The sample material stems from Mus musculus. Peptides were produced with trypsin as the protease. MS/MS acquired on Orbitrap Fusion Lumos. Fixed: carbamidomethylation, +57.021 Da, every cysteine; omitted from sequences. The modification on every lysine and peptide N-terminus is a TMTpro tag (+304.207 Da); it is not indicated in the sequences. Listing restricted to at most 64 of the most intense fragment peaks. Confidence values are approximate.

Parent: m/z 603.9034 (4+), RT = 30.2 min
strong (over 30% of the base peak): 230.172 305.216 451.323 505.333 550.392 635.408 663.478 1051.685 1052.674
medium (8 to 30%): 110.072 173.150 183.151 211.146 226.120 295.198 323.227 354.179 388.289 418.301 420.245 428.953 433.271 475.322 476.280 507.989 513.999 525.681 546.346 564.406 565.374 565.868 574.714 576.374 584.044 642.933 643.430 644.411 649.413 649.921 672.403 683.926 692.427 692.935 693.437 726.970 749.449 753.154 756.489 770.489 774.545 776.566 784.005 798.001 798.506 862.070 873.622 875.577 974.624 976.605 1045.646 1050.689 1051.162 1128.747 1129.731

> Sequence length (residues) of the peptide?
The peptide has 11 residues.

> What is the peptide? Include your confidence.
DKKPASPLIVK - 0.99

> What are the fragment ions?
451.323 y1 | 550.392 y2 | 663.478 y3 | 305.216 tag ion | 513.999 b6³⁺ | 873.622 y5 | 584.044 b8³⁺ | 1128.747 y8 | 420.245 b1 | 875.577 b8²⁺ | 770.489 b6²⁺ | 428.953 b3³⁺ | 643.430 b3²⁺+i | 726.970 b5²⁺ | 776.566 y4 | 642.933 b3²⁺ | 546.346 b7³⁺

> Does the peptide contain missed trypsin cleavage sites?
Yes, 1; the enzyme did not cut after K2.